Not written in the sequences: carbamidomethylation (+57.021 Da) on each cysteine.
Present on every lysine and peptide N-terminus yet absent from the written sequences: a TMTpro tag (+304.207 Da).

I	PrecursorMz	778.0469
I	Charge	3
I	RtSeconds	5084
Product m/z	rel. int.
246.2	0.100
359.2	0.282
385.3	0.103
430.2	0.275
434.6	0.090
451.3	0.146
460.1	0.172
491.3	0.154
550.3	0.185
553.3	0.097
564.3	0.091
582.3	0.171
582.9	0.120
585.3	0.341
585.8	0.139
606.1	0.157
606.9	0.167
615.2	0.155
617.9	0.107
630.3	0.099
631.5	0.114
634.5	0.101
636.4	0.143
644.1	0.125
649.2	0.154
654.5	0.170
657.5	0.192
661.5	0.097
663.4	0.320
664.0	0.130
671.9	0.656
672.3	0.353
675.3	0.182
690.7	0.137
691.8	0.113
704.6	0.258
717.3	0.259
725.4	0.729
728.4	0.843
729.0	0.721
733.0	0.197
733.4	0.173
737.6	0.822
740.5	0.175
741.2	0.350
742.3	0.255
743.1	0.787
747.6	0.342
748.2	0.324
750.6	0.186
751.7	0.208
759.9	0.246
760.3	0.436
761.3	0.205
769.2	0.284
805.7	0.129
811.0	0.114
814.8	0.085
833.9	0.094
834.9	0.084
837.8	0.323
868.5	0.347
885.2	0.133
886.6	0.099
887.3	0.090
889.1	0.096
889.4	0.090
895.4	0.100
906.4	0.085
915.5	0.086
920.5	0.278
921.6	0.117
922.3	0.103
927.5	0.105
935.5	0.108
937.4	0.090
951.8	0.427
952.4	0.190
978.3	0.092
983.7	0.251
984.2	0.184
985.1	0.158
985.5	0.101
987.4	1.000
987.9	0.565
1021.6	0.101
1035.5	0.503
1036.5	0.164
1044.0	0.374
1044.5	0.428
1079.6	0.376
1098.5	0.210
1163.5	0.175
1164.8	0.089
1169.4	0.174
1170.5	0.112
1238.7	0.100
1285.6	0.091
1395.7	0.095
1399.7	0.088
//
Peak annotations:
* 246.2 = y2
* 359.2 = y3
* 430.2 = y4
* 491.3 = b2
* 582.3 = y10^2+
* 617.9 = y11^2+
* 636.4 = b3-H2O
* 649.2 = b9^2+
* 654.5 = b3
* 675.3 = y12^2+
* 733.0 = y13^2+
* 837.8 = b12^2+
* 868.5 = b5
* 895.4 = b13^2+
* 920.5 = y8
* 951.8 = b14^2+
* 987.4 = b15^2+
* 1035.5 = y9
* 1036.5 = y9 isotope
* 1044.5 = b16^2+
* 1079.6 = b17^2+
* 1098.5 = b7
* 1163.5 = y10
Sequence: SVYDVDDAQDDFDLALAR
P(correct): 0.99
Competing matches: none close
PTMs: only the fixed ones
Elemental formula: C95[13C]7H155N23[15N]2O37
Calculated mass: 2331.1191 Da
Precursor mass error: -0.1 ppm
Explained intensity: 28%
Backbone bonds with an ion: 14 of 17
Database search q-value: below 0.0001
Protein match: Uncharacterized protein (KY5_2592, A0A291Q758)
Taxon: Streptomyces formicae
Precursor neutral mass: 2331.119 Da
Stretches of unproven order: S1-V2, D4-V5, D11-F12

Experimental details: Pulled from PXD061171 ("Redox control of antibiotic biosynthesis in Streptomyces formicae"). Species of origin: Streptomyces formicae. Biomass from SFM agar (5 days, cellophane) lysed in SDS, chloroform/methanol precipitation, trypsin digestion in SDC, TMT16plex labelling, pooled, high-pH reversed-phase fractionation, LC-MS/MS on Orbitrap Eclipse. Digestion was done with trypsin. Fragmentation: CID; instrument: Orbitrap Eclipse. Expect fragment mass errors of up to 0.5 m/z.